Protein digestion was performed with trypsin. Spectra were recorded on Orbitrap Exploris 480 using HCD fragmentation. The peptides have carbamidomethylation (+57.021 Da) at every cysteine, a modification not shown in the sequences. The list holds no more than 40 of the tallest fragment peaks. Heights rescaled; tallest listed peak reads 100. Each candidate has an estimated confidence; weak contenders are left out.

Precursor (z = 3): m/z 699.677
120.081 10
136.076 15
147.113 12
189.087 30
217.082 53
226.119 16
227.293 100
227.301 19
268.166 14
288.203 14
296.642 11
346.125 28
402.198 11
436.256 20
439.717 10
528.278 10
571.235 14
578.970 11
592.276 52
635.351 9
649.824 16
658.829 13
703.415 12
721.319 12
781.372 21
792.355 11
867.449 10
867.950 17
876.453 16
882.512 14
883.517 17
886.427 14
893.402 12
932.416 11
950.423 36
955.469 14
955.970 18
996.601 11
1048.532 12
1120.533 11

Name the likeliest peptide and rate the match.
SEEPGAPLPVAVGTAEPGGSM(ox)K (0.99)

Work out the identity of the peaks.
b2: 217.082
y6: 592.276
y10: 950.423
a2: 189.087
b3: 346.125
b8: 781.372
int(PGAPL): 436.256
y19-H2O(2+)+i: 867.950
int(PGA): 226.119
y14-H2O(2+): 649.824
y19(2+): 876.453
y10-CH4SO: 886.427
int(PVA): 268.166
b6: 571.235
y14(2+): 658.829
y9: 893.402
b11: 1048.532
y7: 721.319
y1: 147.113
y8: 792.355
y12: 1120.533
y10-H2O: 932.416
y6(2+): 296.642
y6-CH4SO: 528.278
y19-H2O(2+): 867.449

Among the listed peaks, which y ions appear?
y1, y6, y7, y8, y9, y10, y12, y14 and y19.